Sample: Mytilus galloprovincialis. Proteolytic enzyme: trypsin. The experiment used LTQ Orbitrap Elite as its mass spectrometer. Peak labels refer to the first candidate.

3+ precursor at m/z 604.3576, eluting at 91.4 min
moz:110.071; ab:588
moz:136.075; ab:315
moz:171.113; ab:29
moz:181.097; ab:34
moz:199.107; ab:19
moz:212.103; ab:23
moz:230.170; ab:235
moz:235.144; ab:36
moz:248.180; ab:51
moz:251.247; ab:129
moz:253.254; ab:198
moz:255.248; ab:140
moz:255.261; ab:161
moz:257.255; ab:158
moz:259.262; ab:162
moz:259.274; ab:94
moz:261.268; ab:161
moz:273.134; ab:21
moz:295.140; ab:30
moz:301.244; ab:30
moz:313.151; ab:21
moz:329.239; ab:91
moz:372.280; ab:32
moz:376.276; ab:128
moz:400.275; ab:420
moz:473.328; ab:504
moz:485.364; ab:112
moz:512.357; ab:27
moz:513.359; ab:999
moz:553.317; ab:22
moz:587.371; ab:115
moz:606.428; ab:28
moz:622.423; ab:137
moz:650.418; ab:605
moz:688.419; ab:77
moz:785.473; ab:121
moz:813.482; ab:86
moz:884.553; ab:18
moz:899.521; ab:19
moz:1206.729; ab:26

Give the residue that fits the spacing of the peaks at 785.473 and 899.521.
For a gap of 114.048, the match is asparagine (N), with residue mass 114.043.

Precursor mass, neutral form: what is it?
The calculation (m/z − 1.00728) × 3 returns 1810.051 Da.

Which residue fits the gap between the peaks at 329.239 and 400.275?
gap=71.036; residue=alanine (A); residue mass=71.037

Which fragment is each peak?
| m/z | ion |
|---|---|
| 376.276 | y1 |
| 473.328 | y2 |
| 587.371 | y3 |
| 688.419 | y4 |
| 785.473 | y5 |
| 899.521 | y6 |
| 329.239 | b1 |
| 400.275 | b2 |
| 513.359 | b3 |
| 650.418 | b4 |
| 813.482 | b5 |
| 553.317 | b8-H2O(2+) |
| 301.244 | a1 |
| 372.280 | a2 |
| 485.364 | a3 |
| 622.423 | a4 |
| 171.113 | PT-CO internal |
| 181.097 | PT-H2O internal |
| 199.107 | PT internal |
| 212.103 | NP internal |
| 295.140 | NPT-H2O internal |
| 313.151 | NPT internal |
| 110.071 | imm H |
| 136.075 | imm Y |
| 230.170 | whole tag |

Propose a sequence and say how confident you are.
[+229.1629]-VAIHYVNPTNPK[+229.1629]
Probability: 99%

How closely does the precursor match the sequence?
m/z (calc) = 604.3575; error = +0.1 ppm.

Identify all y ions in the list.
y1, y2, y3, y4, y5 and y6.